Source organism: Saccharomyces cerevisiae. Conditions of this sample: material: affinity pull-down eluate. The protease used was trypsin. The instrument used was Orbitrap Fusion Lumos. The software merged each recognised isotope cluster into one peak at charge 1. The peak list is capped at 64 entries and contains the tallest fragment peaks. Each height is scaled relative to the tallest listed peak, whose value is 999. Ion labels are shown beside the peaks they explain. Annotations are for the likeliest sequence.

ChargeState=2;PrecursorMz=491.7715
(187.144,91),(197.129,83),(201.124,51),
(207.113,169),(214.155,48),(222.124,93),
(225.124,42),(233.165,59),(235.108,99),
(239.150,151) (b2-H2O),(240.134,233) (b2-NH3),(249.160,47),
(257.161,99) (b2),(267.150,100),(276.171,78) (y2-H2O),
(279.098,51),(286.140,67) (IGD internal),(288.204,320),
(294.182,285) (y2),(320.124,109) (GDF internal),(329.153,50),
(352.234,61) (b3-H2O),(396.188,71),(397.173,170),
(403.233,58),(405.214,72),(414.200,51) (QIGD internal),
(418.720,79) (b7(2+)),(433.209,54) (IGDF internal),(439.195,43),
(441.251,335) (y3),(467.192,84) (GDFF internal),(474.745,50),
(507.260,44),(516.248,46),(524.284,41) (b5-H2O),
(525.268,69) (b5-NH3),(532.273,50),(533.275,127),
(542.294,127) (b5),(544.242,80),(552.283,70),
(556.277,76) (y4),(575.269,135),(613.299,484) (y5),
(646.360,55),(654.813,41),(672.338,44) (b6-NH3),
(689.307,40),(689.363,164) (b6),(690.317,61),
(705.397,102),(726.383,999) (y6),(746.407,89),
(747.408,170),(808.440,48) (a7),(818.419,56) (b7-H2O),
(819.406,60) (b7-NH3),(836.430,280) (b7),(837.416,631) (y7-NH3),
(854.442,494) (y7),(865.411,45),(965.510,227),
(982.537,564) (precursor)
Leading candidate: KQIGDFFK (confidence 99%)
Error: +0.1 ppm; Explained intensity: 65%; Backbone bonds with an ion: 7 of 7; Precursor neutral mass: 981.528 Da; Order not shown by the fragments: none